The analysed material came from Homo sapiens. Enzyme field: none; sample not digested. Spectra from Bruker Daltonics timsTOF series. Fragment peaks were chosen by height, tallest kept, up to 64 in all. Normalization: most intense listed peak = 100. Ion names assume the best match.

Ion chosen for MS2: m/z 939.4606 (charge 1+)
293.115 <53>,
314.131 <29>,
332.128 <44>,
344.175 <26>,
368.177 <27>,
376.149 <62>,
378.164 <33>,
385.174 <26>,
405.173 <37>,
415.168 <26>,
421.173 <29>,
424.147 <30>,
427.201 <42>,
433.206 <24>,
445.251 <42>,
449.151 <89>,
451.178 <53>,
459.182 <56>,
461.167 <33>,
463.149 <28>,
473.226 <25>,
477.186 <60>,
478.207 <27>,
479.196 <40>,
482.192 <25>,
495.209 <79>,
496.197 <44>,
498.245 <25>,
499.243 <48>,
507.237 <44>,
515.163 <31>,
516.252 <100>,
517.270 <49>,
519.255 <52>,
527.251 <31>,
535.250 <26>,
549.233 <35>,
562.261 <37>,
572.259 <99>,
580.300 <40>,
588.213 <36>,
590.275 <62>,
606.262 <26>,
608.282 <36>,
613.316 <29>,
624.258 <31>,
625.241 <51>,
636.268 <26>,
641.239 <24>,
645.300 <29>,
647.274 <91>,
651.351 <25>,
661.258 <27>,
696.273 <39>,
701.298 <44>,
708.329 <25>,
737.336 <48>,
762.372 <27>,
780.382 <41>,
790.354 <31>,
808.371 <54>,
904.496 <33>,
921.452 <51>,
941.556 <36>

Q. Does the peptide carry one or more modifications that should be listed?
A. No, nothing to report.

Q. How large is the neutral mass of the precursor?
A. Applying (m/z − 1.00728) × 1 yields 938.453 Da.

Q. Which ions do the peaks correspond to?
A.
| m/z | ion |
|---|---|
| 293.115 | b2+ +YE |
| 495.209 | b4+ +TT |
| 608.282 | b5+ +L |
| 737.336 | b6+ +E |
| 808.371 | b7+ +A |
| 477.186 | b4-H2O+ |
| 590.275 | b5-H2O+ |
| 790.354 | b7-H2O+ |
| 580.300 | a5+ |
| 780.382 | a7+ |
| 921.452 | precursor-H2O+ |

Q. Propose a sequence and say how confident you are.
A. YETTLEAL (high)

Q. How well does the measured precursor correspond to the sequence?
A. The theoretical value, m/z 939.4670, yields a relative error of -6.8 ppm.

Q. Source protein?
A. COP9 signalosome complex subunit 2 (COPS2, P61201), residues 132 to 139.